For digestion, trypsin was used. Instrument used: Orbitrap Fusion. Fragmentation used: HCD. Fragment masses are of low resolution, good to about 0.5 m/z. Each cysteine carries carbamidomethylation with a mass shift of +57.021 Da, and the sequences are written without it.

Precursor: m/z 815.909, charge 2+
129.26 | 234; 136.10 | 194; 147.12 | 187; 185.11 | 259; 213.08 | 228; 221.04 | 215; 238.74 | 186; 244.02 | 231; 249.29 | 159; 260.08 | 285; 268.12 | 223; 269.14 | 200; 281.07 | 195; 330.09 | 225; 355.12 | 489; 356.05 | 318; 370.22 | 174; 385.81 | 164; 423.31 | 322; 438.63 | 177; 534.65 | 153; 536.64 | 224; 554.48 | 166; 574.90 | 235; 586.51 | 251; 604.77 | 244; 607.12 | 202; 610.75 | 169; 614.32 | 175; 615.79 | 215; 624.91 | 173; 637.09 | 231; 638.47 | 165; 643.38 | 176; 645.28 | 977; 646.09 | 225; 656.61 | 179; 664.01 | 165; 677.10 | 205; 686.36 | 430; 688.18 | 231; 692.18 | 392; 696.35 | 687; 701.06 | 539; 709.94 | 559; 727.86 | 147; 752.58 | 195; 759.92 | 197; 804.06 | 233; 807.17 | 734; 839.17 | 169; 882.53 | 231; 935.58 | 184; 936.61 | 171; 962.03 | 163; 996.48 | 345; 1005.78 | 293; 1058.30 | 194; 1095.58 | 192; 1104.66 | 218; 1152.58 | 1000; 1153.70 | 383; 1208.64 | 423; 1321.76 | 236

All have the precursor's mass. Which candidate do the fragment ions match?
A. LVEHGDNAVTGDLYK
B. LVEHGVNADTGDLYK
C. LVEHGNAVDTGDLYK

Answer: B

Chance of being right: 99%
Peak annotations:
136.10  imm. Y
147.12  y1
213.08  b2
423.31  y3
645.28  y12++
696.35  y6
701.06  y13-H2O++
709.94  y13++
807.17  prec-H2O++
882.53  y8
935.58  b9
996.48  y9
1095.58  y10
1152.58  y11
1153.70  y11 isotope
1208.64  b12
1321.76  b13